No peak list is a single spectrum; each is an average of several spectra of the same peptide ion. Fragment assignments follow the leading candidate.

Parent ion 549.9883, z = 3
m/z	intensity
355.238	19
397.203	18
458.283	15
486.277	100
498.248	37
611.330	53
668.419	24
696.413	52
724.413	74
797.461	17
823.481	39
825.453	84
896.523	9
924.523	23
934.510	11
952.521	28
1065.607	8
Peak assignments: 397.203: y3, 498.248: y4, 611.330: y5, 724.413: y6, 823.481: y7, 952.521: y8, 1065.607: y9, 355.238: b3, 486.277: b4, 696.413: b6, 825.453: b7, 924.523: b8, 934.510: y8-H2O, 458.283: a4, 668.419: a6, 797.461: a7, 896.523: a8
Possible sequences:
- RVVMPLEVLLTSYK (99%)
PTMs: none; Molecular formula: C76H130N18O20S; Intensity explained: 100%

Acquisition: Derived from Zea mays. Fragmentation: CID.